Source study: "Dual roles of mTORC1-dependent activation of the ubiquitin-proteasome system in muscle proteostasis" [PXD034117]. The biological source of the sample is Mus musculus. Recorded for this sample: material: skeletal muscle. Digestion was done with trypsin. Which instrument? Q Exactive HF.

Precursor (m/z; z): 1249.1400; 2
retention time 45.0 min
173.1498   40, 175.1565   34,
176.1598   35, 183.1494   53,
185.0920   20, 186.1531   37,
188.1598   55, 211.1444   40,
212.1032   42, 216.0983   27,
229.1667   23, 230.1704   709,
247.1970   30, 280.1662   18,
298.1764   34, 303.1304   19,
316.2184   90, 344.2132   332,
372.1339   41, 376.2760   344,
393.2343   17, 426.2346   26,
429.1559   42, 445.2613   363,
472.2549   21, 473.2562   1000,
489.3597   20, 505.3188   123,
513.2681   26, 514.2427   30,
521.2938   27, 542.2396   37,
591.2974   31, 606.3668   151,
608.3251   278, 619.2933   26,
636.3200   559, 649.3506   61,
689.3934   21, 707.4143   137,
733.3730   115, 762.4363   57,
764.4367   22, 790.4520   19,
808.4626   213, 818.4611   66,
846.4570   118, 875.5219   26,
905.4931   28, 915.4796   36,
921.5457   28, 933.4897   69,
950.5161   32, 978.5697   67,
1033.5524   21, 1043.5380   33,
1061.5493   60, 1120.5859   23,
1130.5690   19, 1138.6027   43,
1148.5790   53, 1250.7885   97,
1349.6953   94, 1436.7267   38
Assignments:
183.1494: int PL-CO
185.0920: int SP
211.1444: int PL
212.1032: int PN
216.0983: int SQ
230.1704: whole tag
280.1662: int PLS-H2O
298.1764: int PLS
303.1304: int SQS
316.2184: a(1)
344.2132: b(1)
372.1339: int PNC(cam)
376.2760: y(1)
426.2346: int PLSQ
429.1559: int PNC(cam)G
445.2613: a(2)
473.2562: b(2)
505.3188: y(2)
513.2681: int PLSQS
542.2396: int PNC(cam)GI
606.3668: y(3)
608.3251: a(3)
619.2933: b(3)-NH3
636.3200: b(3)
707.4143: y(4)
733.3730: b(4)
790.4520: y(5)-H2O
808.4626: y(5)
818.4611: a(5)
846.4570: b(5)
905.4931: a(6)
915.4796: b(6)-H2O
921.5457: y(6)
933.4897: b(6)
978.5697: y(7)
1033.5524: a(7)
1043.5380: b(7)-H2O
1061.5493: b(7)
1120.5859: y(8)-H2O
1130.5690: b(8)-H2O
1138.6027: y(8)
1148.5790: b(8)
1349.6953: y(10)
1436.7267: y(11)
Possible sequences: {"(tmt)-NEYPLSQSPNC(cam)GITTTEK(tmt)": "99%"}
Modified residues: a TMT 6/10/11-plex tag on the N-terminus, carbamidomethylation on C11 and a TMT 6/10/11-plex tag on K18
Protein: Titin (Ttn, A2ASS6)
Precursor neutral mass: 2496.265 Da
Order not shown by the fragments: P9-N10